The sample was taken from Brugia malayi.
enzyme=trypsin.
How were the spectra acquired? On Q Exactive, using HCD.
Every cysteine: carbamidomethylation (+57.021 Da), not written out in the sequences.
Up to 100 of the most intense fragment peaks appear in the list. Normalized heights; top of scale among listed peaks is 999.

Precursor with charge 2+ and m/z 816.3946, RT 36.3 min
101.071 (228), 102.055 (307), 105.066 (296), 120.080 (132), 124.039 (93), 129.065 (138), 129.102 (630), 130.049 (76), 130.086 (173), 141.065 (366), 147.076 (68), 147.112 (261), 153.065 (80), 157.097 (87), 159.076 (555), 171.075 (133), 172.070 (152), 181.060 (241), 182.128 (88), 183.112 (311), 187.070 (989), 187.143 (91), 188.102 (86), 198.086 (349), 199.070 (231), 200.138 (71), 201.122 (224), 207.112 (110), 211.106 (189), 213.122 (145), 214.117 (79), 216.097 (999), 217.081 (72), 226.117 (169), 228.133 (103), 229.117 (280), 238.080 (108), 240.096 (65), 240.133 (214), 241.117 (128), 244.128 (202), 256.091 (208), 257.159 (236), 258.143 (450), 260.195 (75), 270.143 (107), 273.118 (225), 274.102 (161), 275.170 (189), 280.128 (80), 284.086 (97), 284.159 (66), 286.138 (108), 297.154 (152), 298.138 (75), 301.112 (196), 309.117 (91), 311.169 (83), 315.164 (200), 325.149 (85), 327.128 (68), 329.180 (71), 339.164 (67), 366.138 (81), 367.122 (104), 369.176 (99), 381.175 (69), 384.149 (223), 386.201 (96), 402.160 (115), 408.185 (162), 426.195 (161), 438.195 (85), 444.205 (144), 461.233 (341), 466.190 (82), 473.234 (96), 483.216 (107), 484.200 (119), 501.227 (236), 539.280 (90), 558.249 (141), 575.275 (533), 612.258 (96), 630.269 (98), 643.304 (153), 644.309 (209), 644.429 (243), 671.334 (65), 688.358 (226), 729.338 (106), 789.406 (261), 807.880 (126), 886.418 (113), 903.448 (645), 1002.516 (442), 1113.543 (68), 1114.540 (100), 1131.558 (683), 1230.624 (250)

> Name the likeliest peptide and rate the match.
{"GESQVEVNTINGEQK": "99%"}

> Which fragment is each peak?
147.11 is y1, 275.17 is y2, 461.23 is y4, 575.28 is y5, 688.36 is y6, 789.41 is y7, 903.45 is y8, 1002.52 is y9, 1131.56 is y10, 1230.62 is y11, 187.07 is b2, 274.10 is b3, 402.16 is b4, 501.23 is b5, 630.27 is b6, 729.34 is b7, 129.10 is y1-H2O, 130.09 is y1-NH3, 257.16 is y2-H2O, 258.14 is y2-NH3, 386.20 is y3-H2O, 444.21 is y4-NH3, 558.25 is y5-NH3, 671.33 is y6-NH3, 886.42 is y8-NH3, 1113.54 is y10-H2O, 1114.54 is y10-NH3, 256.09 is b3-H2O, 384.15 is b4-H2O, 483.22 is b5-H2O, 484.20 is b5-NH3, 612.26 is b6-H2O, 159.08 is a2, 473.23 is a5, 807.88 is p-NH3++, 172.07 is internal NG, 188.10 is internal SQ-CO, 198.09 is internal SQ-H2O, 199.07 is internal ES-H2O, 200.14 is internal QV-CO, 201.12 is internal VE-CO, 211.11 is internal VE-H2O, 214.12 is internal VN, 216.10 is internal SQ, 217.08 is internal ES, 228.13 is internal QV, 229.12 is internal VE, 297.15 is internal SQV-H2O, 301.11 is internal NGE, 311.17 is internal NTI-H2O, 315.16 is internal SQV, 329.18 is internal NTI, 101.07 is imm. Q, 102.06 is imm. E

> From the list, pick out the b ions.
b2, b3, b4, b5, b6 and b7.

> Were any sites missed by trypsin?
None were missed.

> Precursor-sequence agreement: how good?
Referenced to the computed m/z of 816.3972, the error is -3.2 ppm.